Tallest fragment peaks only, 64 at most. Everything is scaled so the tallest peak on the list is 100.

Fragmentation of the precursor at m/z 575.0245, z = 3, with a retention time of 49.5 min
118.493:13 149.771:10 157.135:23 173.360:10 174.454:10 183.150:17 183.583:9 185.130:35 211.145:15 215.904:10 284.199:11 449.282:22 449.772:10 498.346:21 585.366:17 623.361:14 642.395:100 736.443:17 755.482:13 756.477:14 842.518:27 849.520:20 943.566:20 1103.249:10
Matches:
- LAVLAQALTSLGSPLIR, 0.99
Modified residues: none | Molecular formula: C78H139N21O22 | Monoisotopic mass: 1722.0404 Da | Error: +6.6 ppm | Explained intensity: 60% | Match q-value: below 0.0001 | Residues whose order the peaks leave open: L1-A2, L4-L8, G12-S13, P14-R17
Assigned peaks: 642.395 [y6], 185.130 [b2], 842.518 [y8], 157.135 [a2], 498.346 [y4], 943.566 [y9], 183.150 [internal PL-28], 211.145 [internal PL], 755.482 [y7], 284.199 [b3]

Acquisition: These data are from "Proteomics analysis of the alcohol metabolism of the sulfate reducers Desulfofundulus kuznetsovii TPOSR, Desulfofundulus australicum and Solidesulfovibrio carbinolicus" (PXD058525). The sample: material: cells; genotype: wild type; treatment: electron donor: methanol; dose: 20 mM; medium: sulfate basal medium with cobalt and vitamin B12; time: mid-exponential phase. The proteins were cleaved with trypsin. Fragment spectra were generated by HCD and measured on Orbitrap Exploris 480.